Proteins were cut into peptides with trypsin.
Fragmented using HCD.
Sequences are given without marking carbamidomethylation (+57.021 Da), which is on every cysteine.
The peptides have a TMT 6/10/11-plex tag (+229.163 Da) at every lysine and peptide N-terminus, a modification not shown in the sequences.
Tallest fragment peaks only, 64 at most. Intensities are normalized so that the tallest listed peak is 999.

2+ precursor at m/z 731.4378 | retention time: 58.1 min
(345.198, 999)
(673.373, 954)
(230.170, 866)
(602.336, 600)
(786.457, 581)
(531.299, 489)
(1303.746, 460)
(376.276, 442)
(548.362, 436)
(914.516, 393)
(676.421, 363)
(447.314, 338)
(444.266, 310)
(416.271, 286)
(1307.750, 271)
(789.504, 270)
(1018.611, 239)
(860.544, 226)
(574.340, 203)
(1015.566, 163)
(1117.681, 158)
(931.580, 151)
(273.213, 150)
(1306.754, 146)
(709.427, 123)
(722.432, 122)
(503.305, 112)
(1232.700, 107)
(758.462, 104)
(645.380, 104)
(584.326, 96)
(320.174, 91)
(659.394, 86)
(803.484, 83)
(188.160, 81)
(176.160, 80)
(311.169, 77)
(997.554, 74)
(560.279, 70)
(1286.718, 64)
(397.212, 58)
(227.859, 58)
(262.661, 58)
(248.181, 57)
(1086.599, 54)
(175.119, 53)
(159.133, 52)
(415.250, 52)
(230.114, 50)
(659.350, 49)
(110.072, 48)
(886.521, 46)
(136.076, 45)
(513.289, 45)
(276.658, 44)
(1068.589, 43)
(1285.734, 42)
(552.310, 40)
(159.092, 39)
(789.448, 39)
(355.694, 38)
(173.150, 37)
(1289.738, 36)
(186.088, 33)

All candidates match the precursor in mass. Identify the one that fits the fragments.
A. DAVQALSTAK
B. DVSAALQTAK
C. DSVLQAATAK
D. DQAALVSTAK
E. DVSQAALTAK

Option B, DVSAALQTAK. Matched b and y ion counts: 8 for A, 18 for B, 10 for C, 8 for D and 13 for E.

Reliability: 0.99
Fragment ions:
* 345.198 = b1
* 673.373 = b5
* 230.170 = tag ion
* 602.336 = b4
* 786.457 = b6
* 531.299 = b3
* 376.276 = y1
* 548.362 = y3
* 914.516 = b7
* 676.421 = y4
* 447.314 = y2
* 444.266 = b2
* 416.271 = a2
* 789.504 = y5
* 1018.611 = y8
* 860.544 = y6
* 574.340 = a4
* 1015.566 = b8
* 1117.681 = y9
* 931.580 = y7
* 722.432 = parent-H2O 2+
* 503.305 = a3
* 758.462 = a6
* 645.380 = a5
* 584.326 = b4-H2O
* 659.394 = y4-NH3
* 997.554 = b8-H2O
* 1086.599 = b9
* 230.114 = internal QT
* 886.521 = a7
* 513.289 = b3-H2O
* 1068.589 = b9-H2O